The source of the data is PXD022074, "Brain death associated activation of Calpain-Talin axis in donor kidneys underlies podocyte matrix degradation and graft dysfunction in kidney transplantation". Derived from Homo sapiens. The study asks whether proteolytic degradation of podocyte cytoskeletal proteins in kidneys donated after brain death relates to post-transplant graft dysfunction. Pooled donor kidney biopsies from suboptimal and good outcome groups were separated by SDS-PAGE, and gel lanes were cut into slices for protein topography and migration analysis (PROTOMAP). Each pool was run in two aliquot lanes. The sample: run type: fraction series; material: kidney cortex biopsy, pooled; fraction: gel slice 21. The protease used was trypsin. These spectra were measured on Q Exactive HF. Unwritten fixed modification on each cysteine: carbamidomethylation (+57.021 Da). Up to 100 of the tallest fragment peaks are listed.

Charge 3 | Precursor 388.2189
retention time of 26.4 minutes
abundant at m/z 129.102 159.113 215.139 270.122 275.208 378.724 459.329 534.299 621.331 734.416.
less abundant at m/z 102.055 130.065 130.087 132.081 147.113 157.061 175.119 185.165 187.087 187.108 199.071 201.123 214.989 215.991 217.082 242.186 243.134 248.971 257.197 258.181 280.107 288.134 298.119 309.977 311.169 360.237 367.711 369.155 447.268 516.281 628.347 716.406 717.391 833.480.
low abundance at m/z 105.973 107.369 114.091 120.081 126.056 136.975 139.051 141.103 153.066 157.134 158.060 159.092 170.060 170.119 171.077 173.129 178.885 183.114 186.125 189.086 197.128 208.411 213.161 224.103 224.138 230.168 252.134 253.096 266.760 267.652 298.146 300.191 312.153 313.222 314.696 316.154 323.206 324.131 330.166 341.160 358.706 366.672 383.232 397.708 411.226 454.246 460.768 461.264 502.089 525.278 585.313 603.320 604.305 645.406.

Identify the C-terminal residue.
Arginine, symbol R.

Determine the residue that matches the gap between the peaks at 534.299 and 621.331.
Taking the difference yields 87.032, in agreement with serine (S), residue mass 87.032.

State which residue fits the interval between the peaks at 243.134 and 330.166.
The gap is 87.032, which matches serine (S), residue mass 87.032.

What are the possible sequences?
IESVLSSSGKR 99%

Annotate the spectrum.
102.055 → E immonium
175.119 → y1
215.139 → a2
224.138 → y4^2
243.134 → b2
267.652 → y5^2
300.191 → internal-SVL
311.169 → y6^2
312.153 → b3-H2O
330.166 → b3
358.706 → y7-H2O^2
360.237 → y3
367.711 → y7^2
411.226 → b4-H2O
447.268 → y4
525.278 → y10^2
534.299 → y5
603.320 → y6-H2O
604.305 → y6-NH3
621.331 → y6
716.406 → y7-H2O
717.391 → y7-NH3
734.416 → y7
833.480 → y8

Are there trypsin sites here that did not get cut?
1 in total, after K10.

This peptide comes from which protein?
Ganglioside GM2 activator (GM2A, P17900), residues 170 to 180.

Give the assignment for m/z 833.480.
You are looking at y8 at m/z 833.480, which corresponds to the last 8 residues (VLSSSGKR), charge 1+.